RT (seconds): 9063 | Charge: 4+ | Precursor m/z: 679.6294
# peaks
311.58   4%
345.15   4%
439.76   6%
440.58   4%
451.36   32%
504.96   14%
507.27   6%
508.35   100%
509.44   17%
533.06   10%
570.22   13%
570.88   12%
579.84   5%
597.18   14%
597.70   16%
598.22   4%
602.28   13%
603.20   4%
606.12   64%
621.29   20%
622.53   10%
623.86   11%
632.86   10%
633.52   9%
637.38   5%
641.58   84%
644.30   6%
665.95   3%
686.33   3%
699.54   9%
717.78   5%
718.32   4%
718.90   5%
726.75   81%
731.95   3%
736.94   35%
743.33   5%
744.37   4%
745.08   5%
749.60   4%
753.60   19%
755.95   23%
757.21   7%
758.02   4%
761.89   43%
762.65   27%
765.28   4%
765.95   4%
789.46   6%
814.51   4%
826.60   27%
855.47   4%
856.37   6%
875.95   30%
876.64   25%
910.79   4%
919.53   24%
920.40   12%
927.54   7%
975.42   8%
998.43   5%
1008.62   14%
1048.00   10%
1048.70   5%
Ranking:
#1 [TMTpro]-ALIYGGEMAAAVAEVSEQLGK[TMTpro] (99%)
Calculated mass: 2714.4810 Da
Precursor error: +2.8 ppm
Backbone bonds with an ion: 12 of 20
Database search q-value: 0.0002
Protein match: Long-chain fatty acid transport protein 1 (Slc27a1, Q60714)
Residues: 178-198
Neutral mass: 2714.488 Da
Order not fixed by the main ion series: A1-E7, M8-A9, A11-V12
Fragment ions: 451.36 [y1+] | 508.35 [y2+] | 621.29 [y3+] | 749.60 [y4+] | 439.76 [y5++] | 533.06 [y7++] | 753.60 [y12++] | 1008.62 [b7+] | 504.96 [b7++] | 606.12 [b9++] | 641.58 [b10++] | 726.75 [b12++] | 761.89 [b13++] | 826.60 [b14++] | 875.95 [b15++] | 1048.00 [b18++] | 509.44 [y2+ iso1]

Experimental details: Organism: Mus musculus. Sample details: material: retina; mixed conditions: nine mouse strains at 4, 12 and 18 months, both sexes, plus pooled carrier channel. Protein cleavage by trypsin. Spectra were recorded on Orbitrap Eclipse using CID fragmentation. Expect fragment mass errors of up to 0.5 m/z.